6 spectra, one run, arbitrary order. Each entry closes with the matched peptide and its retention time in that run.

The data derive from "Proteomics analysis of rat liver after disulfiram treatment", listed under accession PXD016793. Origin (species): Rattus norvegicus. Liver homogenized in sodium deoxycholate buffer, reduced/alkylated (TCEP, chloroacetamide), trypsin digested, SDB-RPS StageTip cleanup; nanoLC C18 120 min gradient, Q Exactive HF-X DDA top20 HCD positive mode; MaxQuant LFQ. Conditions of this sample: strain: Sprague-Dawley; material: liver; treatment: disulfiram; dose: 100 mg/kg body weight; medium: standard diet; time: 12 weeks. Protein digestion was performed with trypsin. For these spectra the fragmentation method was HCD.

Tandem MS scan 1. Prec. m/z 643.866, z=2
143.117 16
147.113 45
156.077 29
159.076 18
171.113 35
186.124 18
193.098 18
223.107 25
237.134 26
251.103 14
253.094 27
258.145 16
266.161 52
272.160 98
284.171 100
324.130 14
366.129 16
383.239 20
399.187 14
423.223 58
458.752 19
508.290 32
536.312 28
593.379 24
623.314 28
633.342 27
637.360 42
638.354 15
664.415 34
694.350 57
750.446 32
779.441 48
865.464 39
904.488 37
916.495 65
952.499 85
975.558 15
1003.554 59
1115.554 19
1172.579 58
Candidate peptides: {"TGLVHDAPIVHK": "high"}
Peak assignments:
143.117 16 int GL-CO
147.113 45 y1
156.077 29 unknown
159.076 18 b2
171.113 35 int GL
186.124 18 unknown
193.098 18 unknown
223.107 25 unknown
237.134 26 int VH
251.103 14 unknown
253.094 27 int HD
258.145 16 unknown
266.161 52 y2-H2O
272.160 98 b3
284.171 100 y2
324.130 14 int HDA
366.129 16 unknown
383.239 20 y3
399.187 14 unknown
423.223 58 unknown
458.752 19 y8++
508.290 32 b5
536.312 28 unknown
593.379 24 y5
623.314 28 b6
633.342 27 unknown
637.360 42 unknown
638.354 15 unknown
664.415 34 y6
694.350 57 b7
750.446 32 unknown
779.441 48 y7
865.464 39 unknown
904.488 37 b9
916.495 65 y8
952.499 85 unknown
975.558 15 a10
1003.554 59 b10
1115.554 19 unknown
1172.579 58 unknown
RT: 112.3 min

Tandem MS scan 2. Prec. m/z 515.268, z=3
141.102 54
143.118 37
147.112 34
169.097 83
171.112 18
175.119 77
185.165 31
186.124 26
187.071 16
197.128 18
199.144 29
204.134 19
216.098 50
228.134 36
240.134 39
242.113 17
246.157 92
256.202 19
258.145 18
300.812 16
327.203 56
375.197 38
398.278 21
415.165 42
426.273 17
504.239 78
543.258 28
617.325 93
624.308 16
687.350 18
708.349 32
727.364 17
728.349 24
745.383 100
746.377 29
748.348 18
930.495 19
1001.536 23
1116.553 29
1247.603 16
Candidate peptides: {"KPAMDAK[+57.0215]QIEEAR": "fairly high"}
Peak assignments:
141.102 54 int PA-CO
143.118 37 unknown
147.112 34 unknown
169.097 83 int PA
171.112 18 unknown
175.119 77 y1
185.165 31 unknown
186.124 26 unknown
187.071 16 int DA
197.128 18 unknown
199.144 29 unknown
204.134 19 unknown
216.098 50 unknown
228.134 36 unknown
240.134 39 unknown
242.113 17 unknown
246.157 92 y2
256.202 19 unknown
258.145 18 unknown
300.812 16 unknown
327.203 56 unknown
375.197 38 y3
398.278 21 unknown
415.165 42 int PAMD
426.273 17 unknown
504.239 78 y4
543.258 28 b5
617.325 93 y5
624.308 16 y10++
687.350 18 unknown
708.349 32 y12++
727.364 17 y6-H2O
728.349 24 y6-NH3
745.383 100 y6
746.377 29 unknown
748.348 18 unknown
930.495 19 y7
1001.536 23 y8
1116.553 29 y9
1247.603 16 y10
RT: 42.1 min

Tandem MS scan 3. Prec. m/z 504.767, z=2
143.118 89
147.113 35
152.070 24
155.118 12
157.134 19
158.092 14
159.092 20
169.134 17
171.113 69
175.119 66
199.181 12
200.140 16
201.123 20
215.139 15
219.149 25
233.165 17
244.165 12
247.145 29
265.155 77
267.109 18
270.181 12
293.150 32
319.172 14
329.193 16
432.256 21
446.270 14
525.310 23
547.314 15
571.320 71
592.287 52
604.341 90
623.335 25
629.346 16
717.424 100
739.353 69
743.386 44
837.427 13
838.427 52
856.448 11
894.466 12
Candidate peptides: {"AVVFC[+57.0215]ISGR": "high"}
Peak assignments:
143.118 89 a2
147.113 35 unknown
152.070 24 unknown
155.118 12 unknown
157.134 19 unknown
158.092 14 y1-NH3
159.092 20 unknown
169.134 17 unknown
171.113 69 b2
175.119 66 y1
199.181 12 unknown
200.140 16 unknown
201.123 20 unknown
215.139 15 unknown
219.149 25 unknown
233.165 17 unknown
244.165 12 unknown
247.145 29 unknown
265.155 77 unknown
267.109 18 unknown
270.181 12 b3
293.150 32 unknown
319.172 14 y3
329.193 16 unknown
432.256 21 y4
446.270 14 unknown
525.310 23 unknown
547.314 15 unknown
571.320 71 unknown
592.287 52 y5
604.341 90 unknown
623.335 25 unknown
629.346 16 unknown
717.424 100 unknown
739.353 69 y6
743.386 44 unknown
837.427 13 unknown
838.427 52 y7
856.448 11 unknown
894.466 12 unknown
RT: 83.4 min

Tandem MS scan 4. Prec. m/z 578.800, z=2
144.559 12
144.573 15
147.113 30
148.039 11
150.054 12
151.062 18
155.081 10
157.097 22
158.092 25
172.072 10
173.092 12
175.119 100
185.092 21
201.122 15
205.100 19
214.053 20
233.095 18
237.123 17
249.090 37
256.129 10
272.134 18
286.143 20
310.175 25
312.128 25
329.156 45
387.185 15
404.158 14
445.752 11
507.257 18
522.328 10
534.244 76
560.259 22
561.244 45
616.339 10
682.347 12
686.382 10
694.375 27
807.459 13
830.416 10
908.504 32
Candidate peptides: {"TM[+15.9949]TLGDIVYK": "high"}
Peak assignments:
144.559 12 unknown
144.573 15 unknown
147.113 30 y1
148.039 11 unknown
150.054 12 unknown
151.062 18 unknown
155.081 10 unknown
157.097 22 unknown
158.092 25 unknown
172.072 10 unknown
173.092 12 unknown
175.119 100 unknown
185.092 21 b2-CH4SO
201.122 15 unknown
205.100 19 unknown
214.053 20 unknown
233.095 18 unknown
237.123 17 unknown
249.090 37 b2
256.129 10 unknown
272.134 18 unknown
286.143 20 unknown
310.175 25 y2
312.128 25 unknown
329.156 45 unknown
387.185 15 int TLGD
404.158 14 unknown
445.752 11 y8-H2O++
507.257 18 unknown
522.328 10 y4
534.244 76 unknown
560.259 22 unknown
561.244 45 unknown
616.339 10 unknown
682.347 12 unknown
686.382 10 unknown
694.375 27 y6
807.459 13 y7
830.416 10 unknown
908.504 32 y8
RT: 80.1 min

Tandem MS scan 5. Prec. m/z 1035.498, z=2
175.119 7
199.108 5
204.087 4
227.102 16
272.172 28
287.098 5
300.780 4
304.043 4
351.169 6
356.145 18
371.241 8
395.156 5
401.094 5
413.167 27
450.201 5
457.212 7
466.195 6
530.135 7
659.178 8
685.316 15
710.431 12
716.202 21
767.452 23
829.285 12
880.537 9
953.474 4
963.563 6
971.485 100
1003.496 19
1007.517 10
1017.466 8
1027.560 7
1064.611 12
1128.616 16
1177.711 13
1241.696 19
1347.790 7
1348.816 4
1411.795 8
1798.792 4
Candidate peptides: {"C[+39.9949]C[+57.0215]PEEGILTM[+15.9949]LGPNKVPR": "fairly high"}
Peak assignments:
175.119 7 y1
199.108 5 unknown
204.087 4 unknown
227.102 16 unknown
272.172 28 y2
287.098 5 unknown
300.780 4 unknown
304.043 4 b2
351.169 6 unknown
356.145 18 int PEE
371.241 8 y3
395.156 5 unknown
401.094 5 b3
413.167 27 int PEEG
450.201 5 unknown
457.212 7 unknown
466.195 6 unknown
530.135 7 b4
659.178 8 b5
685.316 15 unknown
710.431 12 y6
716.202 21 b6
767.452 23 y7
829.285 12 b7
880.537 9 y8
953.474 4 unknown
963.563 6 unknown
971.485 100 unknown
1003.496 19 precursor-CH4SO++
1007.517 10 unknown
1017.466 8 unknown
1027.560 7 y9
1064.611 12 unknown
1128.616 16 y10
1177.711 13 y11-CH4SO
1241.696 19 y11
1347.790 7 unknown
1348.816 4 unknown
1411.795 8 y13
1798.792 4 unknown
RT: 121.0 min

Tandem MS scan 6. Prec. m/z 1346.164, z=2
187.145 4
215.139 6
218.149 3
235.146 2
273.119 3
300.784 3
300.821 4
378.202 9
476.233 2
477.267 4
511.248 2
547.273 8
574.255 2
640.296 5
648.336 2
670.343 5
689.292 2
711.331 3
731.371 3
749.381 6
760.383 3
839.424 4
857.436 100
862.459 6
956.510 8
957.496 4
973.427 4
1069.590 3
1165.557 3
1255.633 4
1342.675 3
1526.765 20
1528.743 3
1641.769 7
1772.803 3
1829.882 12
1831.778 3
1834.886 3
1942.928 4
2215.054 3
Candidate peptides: {"TIYVSGQIGMDPSSGQ[+0.9840]LVPGGVAEEAK": "fairly high"}
Peak assignments:
187.145 4 a2
215.139 6 b2
218.149 3 y2
235.146 2 unknown
273.119 3 int SGQ
300.784 3 unknown
300.821 4 unknown
378.202 9 b3
476.233 2 y4
477.267 4 b4
511.248 2 int PGGVAE
547.273 8 y5
574.255 2 unknown
640.296 5 unknown
648.336 2 unknown
670.343 5 unknown
689.292 2 unknown
711.331 3 unknown
731.371 3 b7-H2O
749.381 6 b7
760.383 3 y8
839.424 4 y9-H2O
857.436 100 y9
862.459 6 b8
956.510 8 y10
957.496 4 unknown
973.427 4 unknown
1069.590 3 y11
1165.557 3 b11
1255.633 4 y13
1342.675 3 y14
1526.765 20 y16
1528.743 3 unknown
1641.769 7 y17
1772.803 3 y18
1829.882 12 y19
1831.778 3 unknown
1834.886 3 b18
1942.928 4 y20
2215.054 3 y23
RT: 120.0 min